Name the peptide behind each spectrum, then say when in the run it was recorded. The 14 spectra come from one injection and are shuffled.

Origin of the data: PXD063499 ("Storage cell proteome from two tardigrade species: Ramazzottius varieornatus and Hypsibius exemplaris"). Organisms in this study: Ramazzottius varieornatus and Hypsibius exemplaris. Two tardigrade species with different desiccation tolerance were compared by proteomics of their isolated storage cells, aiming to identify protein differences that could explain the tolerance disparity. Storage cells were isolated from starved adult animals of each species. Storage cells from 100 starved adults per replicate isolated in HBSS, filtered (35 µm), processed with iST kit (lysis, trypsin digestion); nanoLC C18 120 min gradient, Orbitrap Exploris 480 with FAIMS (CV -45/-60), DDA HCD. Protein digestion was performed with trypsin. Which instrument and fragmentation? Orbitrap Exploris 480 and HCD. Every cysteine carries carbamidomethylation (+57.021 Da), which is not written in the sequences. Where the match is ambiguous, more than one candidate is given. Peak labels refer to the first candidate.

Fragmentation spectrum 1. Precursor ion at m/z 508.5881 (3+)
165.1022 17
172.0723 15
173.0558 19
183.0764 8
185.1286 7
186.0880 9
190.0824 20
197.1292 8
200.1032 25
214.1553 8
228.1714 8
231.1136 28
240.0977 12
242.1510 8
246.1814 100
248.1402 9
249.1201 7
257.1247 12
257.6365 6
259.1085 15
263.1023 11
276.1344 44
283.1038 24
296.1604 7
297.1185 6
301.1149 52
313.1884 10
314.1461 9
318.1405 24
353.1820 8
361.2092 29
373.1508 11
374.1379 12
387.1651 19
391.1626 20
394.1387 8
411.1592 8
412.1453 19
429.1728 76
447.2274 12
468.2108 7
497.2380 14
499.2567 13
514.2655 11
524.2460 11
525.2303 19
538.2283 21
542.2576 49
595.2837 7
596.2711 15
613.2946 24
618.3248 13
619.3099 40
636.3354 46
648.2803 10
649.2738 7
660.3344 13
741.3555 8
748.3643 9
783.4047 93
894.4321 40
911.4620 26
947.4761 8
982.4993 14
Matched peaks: 246.1814 = y2 +VK, 361.2092 = y3 +D, 636.3354 = y5 +QF, 783.4047 = y6 +F, 911.4620 = y7 +Q, 982.4993 = y8 +A, 173.0558 = b2 +DG, 301.1149 = b3 +Q, 429.1728 = b4 +Q, 542.2576 = b5 +L, 613.2946 = b6 +A, 741.3555 = b7 +Q, 228.1714 = y2-H2O, 618.3248 = y5-H2O, 619.3099 = y5-NH3, 894.4321 = y7-NH3, 447.2274 = y7-H2O++, 283.1038 = b3-H2O, 411.1592 = b4-H2O, 412.1453 = b4-NH3, 524.2460 = b5-H2O, 525.2303 = b5-NH3, 595.2837 = b6-H2O, 596.2711 = b6-NH3, 514.2655 = a5, 185.1286 = internal LA, 186.0880 = internal GQ, 200.1032 = internal AQ, 214.1553 = internal QL-CO, 242.1510 = internal QL, 248.1402 = internal QF-CO, 257.1247 = internal QQ, 263.1023 = internal FD, 276.1344 = internal QF, 313.1884 = internal QLA, 314.1461 = internal GQQ, 391.1626 = internal QFD, 538.2283 = internal FQFD
Assignment: DGQQLAQFQFDVK
Estimated confidence: 0.99
Elution time: 90.8 minutes

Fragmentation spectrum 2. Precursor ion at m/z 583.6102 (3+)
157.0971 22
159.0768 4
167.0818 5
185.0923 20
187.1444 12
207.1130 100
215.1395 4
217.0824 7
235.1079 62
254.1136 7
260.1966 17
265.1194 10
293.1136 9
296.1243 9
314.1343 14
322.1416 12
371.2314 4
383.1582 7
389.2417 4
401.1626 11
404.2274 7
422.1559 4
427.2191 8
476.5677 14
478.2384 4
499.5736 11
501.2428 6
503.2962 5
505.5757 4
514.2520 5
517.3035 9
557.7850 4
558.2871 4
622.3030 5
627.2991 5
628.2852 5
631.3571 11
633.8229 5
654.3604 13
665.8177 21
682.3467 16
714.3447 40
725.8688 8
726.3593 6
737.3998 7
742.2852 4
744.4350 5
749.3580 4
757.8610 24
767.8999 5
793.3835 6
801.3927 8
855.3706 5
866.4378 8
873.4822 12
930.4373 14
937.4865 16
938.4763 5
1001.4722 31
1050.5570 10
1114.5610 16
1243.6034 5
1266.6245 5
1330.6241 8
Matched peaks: 260.1966 = y2 +IK, 389.2417 = y3 +E, 517.3035 = y4 +Q, 654.3604 = y5 +H, 801.3927 = y6 +M[+15.9949], 930.4373 = y7 +E, 1001.4722 = y8 +A, 501.2428 = y8++, 1114.5610 = y9 +L, 557.7850 = y9++, 1243.6034 = y10 +E, 622.3030 = y10++, 1330.6241 = y11 +S, 665.8177 = y11++, 714.3447 = y12++ +P, 476.5677 = y12+++, 757.8610 = y13++ +S, 505.5757 = y13+++, 793.3835 = y14++ +A, 235.1079 = b2 +YA, 322.1416 = b3 +S, 371.2314 = y3-H2O, 737.3998 = y6-CH4SO, 866.4378 = y7-CH4SO, 1050.5570 = y9-CH4SO, 633.8229 = y11-CH4SO++, 682.3467 = y12-CH4SO++, 725.8688 = y13-CH4SO++, 749.3580 = y13-NH3++, 207.1130 = a2, 157.0971 = internal SP-CO, 159.0768 = internal AS, 167.0818 = internal SP-H2O, 185.0923 = internal SP, 217.0824 = internal SE, 296.1243 = internal PSE-H2O, 314.1343 = internal PSE, 427.2191 = internal PSEL, 627.2991 = internal PSELAE, 558.2871 = y9++ isotope
Assignment: YASPSELAEM[+15.9949]HQEIK
Estimated confidence: 0.99
Elution time: 51.3 minutes

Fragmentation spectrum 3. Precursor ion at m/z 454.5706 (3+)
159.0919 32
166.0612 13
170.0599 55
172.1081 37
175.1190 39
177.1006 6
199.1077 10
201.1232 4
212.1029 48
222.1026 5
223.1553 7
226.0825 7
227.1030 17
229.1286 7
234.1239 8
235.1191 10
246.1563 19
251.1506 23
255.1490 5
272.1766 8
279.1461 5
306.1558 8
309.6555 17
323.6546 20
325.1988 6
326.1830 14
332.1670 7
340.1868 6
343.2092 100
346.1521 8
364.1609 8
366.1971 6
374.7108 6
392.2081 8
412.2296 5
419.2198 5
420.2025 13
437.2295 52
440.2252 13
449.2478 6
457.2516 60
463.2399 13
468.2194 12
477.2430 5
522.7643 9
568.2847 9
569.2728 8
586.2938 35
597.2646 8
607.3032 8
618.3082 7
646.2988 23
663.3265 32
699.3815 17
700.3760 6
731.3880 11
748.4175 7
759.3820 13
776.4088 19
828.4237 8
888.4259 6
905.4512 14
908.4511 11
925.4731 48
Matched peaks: 175.1190 = y1 +R, 246.1563 = y2 +A, 343.2092 = y3 +P, 172.1081 = y3++, 457.2516 = y4 +N, 229.1286 = y4++, 586.2938 = y5 +E, 699.3815 = y6 +I, 828.4237 = y7 +E, 925.4731 = y8 +P, 463.2399 = y8++, 437.2295 = b3 +WIH, 663.3265 = b5 +PE, 332.1670 = b5++, 776.4088 = b6 +I, 905.4512 = b7 +E, 325.1988 = y3-H2O, 326.1830 = y3-NH3, 440.2252 = y4-NH3, 568.2847 = y5-H2O, 569.2728 = y5-NH3, 908.4511 = y8-NH3, 522.7643 = y9-H2O++, 419.2198 = b3-H2O, 272.1766 = a2, 748.4175 = a6, 199.1077 = internal PE-CO, 212.1029 = internal NP, 223.1553 = internal IH-CO, 227.1030 = internal PE, 235.1191 = internal HP, 251.1506 = internal IH, 340.1868 = internal PEI, 346.1521 = internal HPE-H2O, 364.1609 = internal HPE, 477.2430 = internal IHPE, 159.0919 = imm(W)
Assignment: WIHPEIENPAR
Estimated confidence: 0.99
Elution time: 57.9 minutes

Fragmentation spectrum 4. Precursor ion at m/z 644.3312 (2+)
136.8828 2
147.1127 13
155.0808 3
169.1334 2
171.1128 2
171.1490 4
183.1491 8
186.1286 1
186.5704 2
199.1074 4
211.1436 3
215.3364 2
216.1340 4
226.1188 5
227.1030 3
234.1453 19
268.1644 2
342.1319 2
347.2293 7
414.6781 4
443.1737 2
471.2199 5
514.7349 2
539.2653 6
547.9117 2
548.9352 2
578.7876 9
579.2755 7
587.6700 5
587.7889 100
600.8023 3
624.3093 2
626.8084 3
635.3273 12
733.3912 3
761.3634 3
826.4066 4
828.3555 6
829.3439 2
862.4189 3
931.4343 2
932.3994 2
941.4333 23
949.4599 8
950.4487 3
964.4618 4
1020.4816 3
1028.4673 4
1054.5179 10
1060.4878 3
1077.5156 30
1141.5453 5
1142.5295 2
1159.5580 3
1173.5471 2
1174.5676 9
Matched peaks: 147.1127 = y1 +K, 234.1453 = y2 +S, 347.2293 = y3 +I, 733.3912 = y6 +RDD, 862.4189 = y7 +E, 949.4599 = y8 +S, 1077.5156 = y10 +GA, 539.2653 = y10++, 1174.5676 = y11 +P, 587.7889 = y11++, 211.1436 = b2 +LP, 268.1644 = b3 +G, 826.4066 = b8, 941.4333 = b9 +D, 471.2199 = b9++, 1054.5179 = b10 +I, 1141.5453 = b11 +S, 216.1340 = y2-H2O, 1060.4878 = y10-NH3, 578.7876 = y11-H2O++, 579.2755 = y11-NH3++, 183.1491 = a2, 635.3273 = precursor-H2O++, 155.0808 = internal PG, 226.1188 = internal PGA
Assignment: LPGASERDDISK
Estimated confidence: 0.99
Elution time: 32.6 minutes

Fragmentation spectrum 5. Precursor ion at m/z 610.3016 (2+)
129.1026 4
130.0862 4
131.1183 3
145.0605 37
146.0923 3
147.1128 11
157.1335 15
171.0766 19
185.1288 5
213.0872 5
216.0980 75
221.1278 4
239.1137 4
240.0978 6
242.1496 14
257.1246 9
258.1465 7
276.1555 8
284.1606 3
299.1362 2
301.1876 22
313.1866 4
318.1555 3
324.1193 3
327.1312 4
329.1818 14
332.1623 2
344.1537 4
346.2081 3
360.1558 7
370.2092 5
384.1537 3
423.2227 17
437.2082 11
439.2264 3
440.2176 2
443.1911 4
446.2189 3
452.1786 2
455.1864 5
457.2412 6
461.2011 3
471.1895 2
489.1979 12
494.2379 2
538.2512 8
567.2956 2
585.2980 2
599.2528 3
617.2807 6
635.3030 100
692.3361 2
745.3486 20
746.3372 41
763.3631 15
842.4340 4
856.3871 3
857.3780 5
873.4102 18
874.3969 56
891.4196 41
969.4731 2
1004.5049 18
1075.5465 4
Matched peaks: 147.1128 = y1 +K, 276.1555 = y2 +E, 423.2227 = y3 +F, 538.2512 = y4 +D, 635.3030 = y5 +P, 318.1555 = y5++, 763.3631 = y6 +Q, 891.4196 = y7 +Q, 446.2189 = y7++, 1004.5049 = y8 +I, 1075.5465 = y9 +A, 145.0605 = b2 +SG, 216.0980 = b3 +A, 329.1818 = b4 +I, 457.2412 = b5 +Q, 585.2980 = b6 +Q, 129.1026 = y1-H2O, 130.0862 = y1-NH3, 258.1465 = y2-H2O, 745.3486 = y6-H2O, 746.3372 = y6-NH3, 873.4102 = y7-H2O, 874.3969 = y7-NH3, 437.2082 = y7-H2O++, 494.2379 = y8-NH3++, 439.2264 = b5-H2O, 440.2176 = b5-NH3, 301.1876 = a4, 157.1335 = internal AI-CO, 185.1288 = internal AI, 213.0872 = internal PD, 242.1496 = internal IQ, 257.1246 = internal QQ, 313.1866 = internal AIQ, 360.1558 = internal PDF, 370.2092 = internal IQQ, 489.1979 = internal PDFE
Assignment: SGAIQQPDFEK
Estimated confidence: 0.99
Elution time: 49.2 minutes

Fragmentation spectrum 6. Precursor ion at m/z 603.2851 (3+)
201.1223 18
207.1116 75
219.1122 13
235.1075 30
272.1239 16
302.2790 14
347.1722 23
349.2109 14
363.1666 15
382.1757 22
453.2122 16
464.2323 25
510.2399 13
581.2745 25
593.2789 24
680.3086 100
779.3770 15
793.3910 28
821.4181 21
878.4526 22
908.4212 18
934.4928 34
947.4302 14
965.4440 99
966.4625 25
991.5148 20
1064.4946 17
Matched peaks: 349.2109 = y3 +TTK, 464.2323 = y4 +D, 593.2789 = y5 +E, 680.3086 = y6 +S, 793.3910 = y7 +L, 908.4212 = y8 +D, 965.4440 = y9 +G, 1064.4946 = y10 +V, 235.1075 = b2 +AY, 382.1757 = b3 +F, 453.2122 = b4 +A, 581.2745 = b5 +Q, 947.4302 = y9-H2O, 207.1116 = a2, 201.1223 = internal LS, 219.1122 = internal FA, 272.1239 = internal VGD, 347.1722 = internal FAQ, 363.1666 = internal AQY
Assignment: AYFAQYVGDLSEDTTK
Estimated confidence: 0.99
Elution time: 93.2 minutes

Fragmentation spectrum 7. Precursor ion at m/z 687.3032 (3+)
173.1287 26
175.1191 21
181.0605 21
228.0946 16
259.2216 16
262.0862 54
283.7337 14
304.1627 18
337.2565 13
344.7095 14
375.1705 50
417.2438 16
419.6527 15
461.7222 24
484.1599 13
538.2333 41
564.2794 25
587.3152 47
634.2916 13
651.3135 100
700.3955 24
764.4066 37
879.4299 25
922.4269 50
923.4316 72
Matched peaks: 175.1191 = y1 +R, 304.1627 = y2 +E, 417.2438 = y3 +I, 564.2794 = y4 +M[+15.9949], 764.4066 = y6 +LS, 879.4299 = y7 +D, 262.0862 = b2 +NM[+15.9949], 375.1705 = b3 +L, 538.2333 = b4 +Y, 651.3135 = b5 +L, 587.3152 = y5-CH4SO, 700.3955 = y6-CH4SO, 634.2916 = b5-NH3
Assignment: NM[+15.9949]LYLADDDNDLSM[+15.9949]IER
Estimated confidence: 0.99
Elution time: 86.5 minutes

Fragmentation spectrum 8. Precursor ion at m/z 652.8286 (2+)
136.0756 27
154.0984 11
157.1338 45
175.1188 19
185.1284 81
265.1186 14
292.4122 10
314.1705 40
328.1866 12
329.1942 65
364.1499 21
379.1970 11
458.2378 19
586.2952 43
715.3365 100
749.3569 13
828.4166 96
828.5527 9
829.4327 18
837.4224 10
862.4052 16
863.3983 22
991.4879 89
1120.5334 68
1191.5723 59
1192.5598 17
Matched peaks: 175.1188 = y1 +R, 329.1942 = y3 +PG, 458.2378 = y4 +E, 586.2952 = y5 +Q, 715.3365 = y6 +E, 828.4166 = y7 +L, 991.4879 = y8 +Y, 1120.5334 = y9 +E, 1191.5723 = y10 +A, 185.1284 = b2 +IA, 314.1705 = b3 +E, 157.1338 = a2, 364.1499 = internal AEY, 136.0756 = imm(Y)
Assignment: IAEYLEQEPGR
Estimated confidence: 0.99
Elution time: 56.6 minutes

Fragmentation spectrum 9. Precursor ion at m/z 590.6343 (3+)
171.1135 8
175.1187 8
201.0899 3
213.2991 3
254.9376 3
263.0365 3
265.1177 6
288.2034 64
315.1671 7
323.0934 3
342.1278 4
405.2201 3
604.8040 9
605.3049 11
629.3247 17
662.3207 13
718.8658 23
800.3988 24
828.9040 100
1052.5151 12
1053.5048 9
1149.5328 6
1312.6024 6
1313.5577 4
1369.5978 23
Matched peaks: 175.1187 = y1 +R, 288.2034 = y2 +L, 629.3247 = y5 +PED, 315.1671 = y5++, 1052.5151 = y8 +PYY, 604.8040 = y9++ +R, 662.3207 = y10++ +D, 718.8658 = y11++ +I, 800.3988 = y12++ +Y, 828.9040 = y13++ +G, 171.1135 = b2 +IG, 342.1278 = internal PED, 605.3049 = y9++ isotope
Assignment: IGYIDRPYYPEDLR
Estimated confidence: 0.99
Elution time: 74.9 minutes

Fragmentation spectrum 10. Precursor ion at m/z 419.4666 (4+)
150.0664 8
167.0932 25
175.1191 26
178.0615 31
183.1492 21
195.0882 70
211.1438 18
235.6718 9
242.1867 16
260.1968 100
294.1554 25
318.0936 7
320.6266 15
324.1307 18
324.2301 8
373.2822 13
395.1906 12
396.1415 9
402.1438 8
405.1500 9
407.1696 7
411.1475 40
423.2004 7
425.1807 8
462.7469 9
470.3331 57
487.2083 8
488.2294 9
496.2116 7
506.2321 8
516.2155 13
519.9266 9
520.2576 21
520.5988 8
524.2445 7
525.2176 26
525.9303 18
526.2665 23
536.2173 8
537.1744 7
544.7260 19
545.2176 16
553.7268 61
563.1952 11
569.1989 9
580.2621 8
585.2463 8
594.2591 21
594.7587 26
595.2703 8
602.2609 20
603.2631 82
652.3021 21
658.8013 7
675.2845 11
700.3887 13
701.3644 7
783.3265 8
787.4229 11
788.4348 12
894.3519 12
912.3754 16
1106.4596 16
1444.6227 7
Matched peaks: 260.1968 = y2 +LK, 373.2822 = y3 +I, 470.3331 = y4 +P, 235.6718 = y4++, 700.3887 = y6 +DD, 787.4229 = y7 +S, 462.7469 = y8++ +H, 525.9303 = y14+++, 294.1554 = b3 +VGH, 423.2004 = b4 +E, 524.2445 = b5 +T, 488.2294 = b9++, 603.2631 = b11++ +DD, 242.1867 = y2-H2O, 506.2321 = b5-H2O, 594.2591 = b11-H2O++, 594.7587 = b11-NH3++, 318.0936 = internal SDD, 324.1307 = internal GHE, 324.2301 = internal PIL, 425.1807 = internal GHET, 526.2665 = y14+++ isotope
Assignment: VGHETINHSDDPILK
Estimated confidence: 0.99
Elution time: 36.9 minutes

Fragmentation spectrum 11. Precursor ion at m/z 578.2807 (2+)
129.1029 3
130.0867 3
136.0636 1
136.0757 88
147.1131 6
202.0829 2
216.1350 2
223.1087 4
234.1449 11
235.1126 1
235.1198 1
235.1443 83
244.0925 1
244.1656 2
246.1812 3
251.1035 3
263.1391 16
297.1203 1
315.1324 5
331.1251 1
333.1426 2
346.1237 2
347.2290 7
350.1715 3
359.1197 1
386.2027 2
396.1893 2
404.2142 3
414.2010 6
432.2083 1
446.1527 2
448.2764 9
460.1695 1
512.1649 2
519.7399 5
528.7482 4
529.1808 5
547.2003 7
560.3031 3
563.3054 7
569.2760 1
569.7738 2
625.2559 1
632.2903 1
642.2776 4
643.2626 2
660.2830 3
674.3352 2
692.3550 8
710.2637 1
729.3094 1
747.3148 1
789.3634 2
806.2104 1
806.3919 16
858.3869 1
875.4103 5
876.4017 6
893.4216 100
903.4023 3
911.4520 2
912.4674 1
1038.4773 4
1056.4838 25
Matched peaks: 147.1131 = y1 +K, 234.1449 = y2 +S, 347.2290 = y3 +I, 448.2764 = y4 +T, 563.3054 = y5 +D, 806.3919 = y7 +NE, 893.4216 = y8 +S, 1056.4838 = y9 +Y, 528.7482 = y9++, 263.1391 = b2 +VY, 350.1715 = b3 +S, 129.1029 = y1-H2O, 130.0867 = y1-NH3, 216.1350 = y2-H2O, 674.3352 = y6-H2O, 789.3634 = y7-NH3, 875.4103 = y8-H2O, 876.4017 = y8-NH3, 1038.4773 = y9-H2O, 519.7399 = y9-H2O++, 235.1443 = a2, 569.2760 = precursor-H2O++, 202.0829 = internal SN, 223.1087 = internal YS-CO, 244.0925 = internal NE, 251.1035 = internal YS, 331.1251 = internal SNE, 346.1237 = internal EDT, 359.1197 = internal NED, 446.1527 = internal SNED, 460.1695 = internal NEDT, 136.0757 = imm(Y)
Assignment: VYSNEDTISK
Estimated confidence: 0.99
Elution time: 30.9 minutes

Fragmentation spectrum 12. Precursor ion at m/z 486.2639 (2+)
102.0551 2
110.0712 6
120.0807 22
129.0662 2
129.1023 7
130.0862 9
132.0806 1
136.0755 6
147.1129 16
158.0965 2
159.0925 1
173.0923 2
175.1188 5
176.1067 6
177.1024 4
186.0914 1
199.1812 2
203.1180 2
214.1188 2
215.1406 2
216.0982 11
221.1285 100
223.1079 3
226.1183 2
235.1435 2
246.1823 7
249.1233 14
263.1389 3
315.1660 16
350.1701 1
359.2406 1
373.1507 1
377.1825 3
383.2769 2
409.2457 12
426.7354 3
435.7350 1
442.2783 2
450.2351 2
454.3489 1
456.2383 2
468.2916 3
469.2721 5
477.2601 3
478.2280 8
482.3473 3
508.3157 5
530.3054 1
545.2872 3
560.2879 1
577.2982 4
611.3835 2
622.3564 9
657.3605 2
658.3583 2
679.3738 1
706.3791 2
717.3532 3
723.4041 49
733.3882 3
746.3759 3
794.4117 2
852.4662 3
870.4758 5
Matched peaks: 147.1129 = y1 +K, 246.1823 = y2 +V, 409.2457 = y3 +Y, 508.3157 = y4 +V, 622.3564 = y5 +N, 723.4041 = y6 +T, 870.4758 = y7 +F, 435.7350 = y7++, 249.1233 = b2 +TF, 350.1701 = b3 +T, 129.1023 = y1-H2O, 130.0862 = y1-NH3, 706.3791 = y6-NH3, 852.4662 = y7-H2O, 426.7354 = y7-H2O++, 221.1285 = a2, 477.2601 = precursor-H2O++, 214.1188 = internal NV, 216.0982 = internal TN, 235.1435 = internal VY-CO, 263.1389 = internal VY, 315.1660 = internal TNV, 377.1825 = internal NVY, 478.2280 = internal TNVY, 120.0807 = imm(F), 136.0755 = imm(Y)
Assignment: TFTNVYVK
Estimated confidence: 0.99
Elution time: 51.5 minutes

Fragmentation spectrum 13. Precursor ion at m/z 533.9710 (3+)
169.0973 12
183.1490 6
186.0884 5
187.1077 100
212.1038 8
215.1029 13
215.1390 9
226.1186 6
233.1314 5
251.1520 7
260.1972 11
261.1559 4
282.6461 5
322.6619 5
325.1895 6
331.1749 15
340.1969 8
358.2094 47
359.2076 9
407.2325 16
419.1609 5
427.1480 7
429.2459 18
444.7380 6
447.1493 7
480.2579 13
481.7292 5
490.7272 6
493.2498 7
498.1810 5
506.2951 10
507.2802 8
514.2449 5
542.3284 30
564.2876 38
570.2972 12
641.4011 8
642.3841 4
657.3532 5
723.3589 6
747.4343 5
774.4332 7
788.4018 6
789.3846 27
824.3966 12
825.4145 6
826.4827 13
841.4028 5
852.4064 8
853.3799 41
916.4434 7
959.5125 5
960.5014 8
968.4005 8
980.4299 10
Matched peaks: 261.1559 = y2 +NK, 358.2094 = y3 +P, 429.2459 = y4 +A, 542.3284 = y5 +L, 641.4011 = y6 +V, 826.4827 = y8 +NA, 251.1520 = b2 +IH, 493.2498 = b4 +NQ, 564.2876 = b5 +A, 282.6461 = b5++, 331.1749 = b6++ +P, 774.4332 = b7 +I, 444.7380 = b8++ +N, 959.5125 = b9 +A, 480.2579 = b9++, 340.1969 = y3-H2O, 322.6619 = b6-NH3++, 325.1895 = internal PIN
Assignment: IHNQAPINAVLAPNK
Estimated confidence: 0.99
Elution time: 50.6 minutes

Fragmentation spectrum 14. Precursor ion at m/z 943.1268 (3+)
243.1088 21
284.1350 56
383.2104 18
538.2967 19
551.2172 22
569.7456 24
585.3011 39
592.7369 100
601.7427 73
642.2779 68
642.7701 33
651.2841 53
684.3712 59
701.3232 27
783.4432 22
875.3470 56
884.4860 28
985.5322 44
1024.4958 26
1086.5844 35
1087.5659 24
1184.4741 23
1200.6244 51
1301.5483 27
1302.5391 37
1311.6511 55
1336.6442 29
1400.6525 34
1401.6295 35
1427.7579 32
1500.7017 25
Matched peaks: 284.1350 = y2 +HQ, 383.2104 = y3 +V, 585.3011 = y5 +TT, 684.3712 = y6 +V, 783.4432 = y7 +V, 884.4860 = y8 +T, 985.5322 = y9 +T, 1086.5844 = y10 +T, 1200.6244 = y11 +N, 1427.7579 = y13 +VQ, 875.3470 = b7, 551.2172 = b9++ +PE, 601.7427 = b10++ +T, 1301.5483 = b11 +V, 651.2841 = b11++, 1311.6511 = y12-NH3, 1184.4741 = b10-H2O, 592.7369 = b10-H2O++, 642.2779 = b11-H2O++, 642.7701 = b11-NH3++, 243.1088 = internal QN
Assignment: SM[+15.9949]M[+15.9949]LHNEPETVVVQNTTTVVTTVHQ
Estimated confidence: 0.99
Elution time: 73.3 minutes